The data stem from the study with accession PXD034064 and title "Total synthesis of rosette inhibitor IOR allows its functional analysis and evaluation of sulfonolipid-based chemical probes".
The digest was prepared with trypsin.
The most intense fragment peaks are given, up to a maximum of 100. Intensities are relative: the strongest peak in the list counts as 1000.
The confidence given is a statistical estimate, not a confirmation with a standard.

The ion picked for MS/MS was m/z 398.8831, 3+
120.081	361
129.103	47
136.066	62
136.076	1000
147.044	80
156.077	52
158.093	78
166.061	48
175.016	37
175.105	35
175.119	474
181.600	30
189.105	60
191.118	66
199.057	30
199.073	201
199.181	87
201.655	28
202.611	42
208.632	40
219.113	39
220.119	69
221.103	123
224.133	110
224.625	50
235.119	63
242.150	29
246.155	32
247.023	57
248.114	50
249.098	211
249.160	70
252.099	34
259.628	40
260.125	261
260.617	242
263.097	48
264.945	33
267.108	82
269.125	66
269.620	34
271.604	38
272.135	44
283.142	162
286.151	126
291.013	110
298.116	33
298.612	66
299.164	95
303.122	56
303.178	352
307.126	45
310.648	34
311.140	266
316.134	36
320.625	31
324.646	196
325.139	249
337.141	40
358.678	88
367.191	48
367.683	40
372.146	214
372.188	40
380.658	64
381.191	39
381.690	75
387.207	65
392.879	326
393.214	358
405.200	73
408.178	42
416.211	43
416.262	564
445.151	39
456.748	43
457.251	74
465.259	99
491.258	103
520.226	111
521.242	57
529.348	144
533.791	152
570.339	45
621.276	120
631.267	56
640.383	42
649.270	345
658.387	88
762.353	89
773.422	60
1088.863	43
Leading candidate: QHRDELLQR (0.99)
Chemical formula: C49H83N19O16
Monoisotopic mass: 1193.6265 Da
Error: +0.8 ppm
Intensity explained: 49%
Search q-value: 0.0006
Source protein: Spectrin (PTSG_09540, F2ULA6)
Species: Salpingoeca rosetta
Precursor neutral mass: 1193.627 Da
Ion assignments:
* 158.093 = y1-NH3
* 175.119 = y1
* 202.611 = b3-H2O++
* 208.632 = y3++
* 242.150 = int LQ
* 248.114 = b2-H2O
* 249.098 = b2-NH3
* 260.125 = b4-H2O++
* 260.617 = b4-NH3++
* 269.125 = b4++
* 272.135 = int RD
* 286.151 = y2-NH3
* 303.178 = y2
* 324.646 = b5-H2O++
* 325.139 = b5-NH3++
* 381.191 = b6-H2O++
* 387.207 = y6++
* 392.879 = p-H2O+++
* 393.214 = p-NH3+++
* 405.200 = b3-NH3
* 416.262 = y3
* 456.748 = y7-NH3++
* 465.259 = y7++
* 520.226 = b4-NH3
* 529.348 = y4
* 533.791 = y8++
* 640.383 = y5-H2O
* 649.270 = b5-NH3
* 658.387 = y5
* 762.353 = b6-NH3
* 773.422 = y6